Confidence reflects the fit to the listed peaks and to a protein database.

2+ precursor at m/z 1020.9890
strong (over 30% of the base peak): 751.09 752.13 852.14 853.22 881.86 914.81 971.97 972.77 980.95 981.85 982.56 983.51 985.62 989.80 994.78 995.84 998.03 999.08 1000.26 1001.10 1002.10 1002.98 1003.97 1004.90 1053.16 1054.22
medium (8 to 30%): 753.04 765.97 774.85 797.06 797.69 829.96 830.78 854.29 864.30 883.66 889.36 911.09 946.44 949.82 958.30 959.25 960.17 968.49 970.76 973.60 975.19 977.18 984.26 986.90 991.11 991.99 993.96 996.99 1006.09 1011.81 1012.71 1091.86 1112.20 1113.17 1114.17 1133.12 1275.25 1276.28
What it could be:
#1 YDLTTGDYLFTPAGDVHR (90%)
Modified residues: none; Elemental formula: C92H133N23O30; Explained intensity: 26%; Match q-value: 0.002; Order not fixed by the main ion series: Y1-D2, L3-T4, T5-D7, P12-R18
Annotation:
751.09: y7
852.14: y8
999.08: y9
1112.20: y10
1275.25: y11
774.85: y14(2+)
881.86: y16(2+)
765.97: b7
911.09: b8-18
1011.81: precursor-18(2+)
752.13: y7+i
853.22: y8+i
1000.26: y9+i
1276.28: y11+i

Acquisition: The peptides result from digestion with trypsin. Fragmentation method: CID. Expect fragment mass errors of up to 0.5 m/z.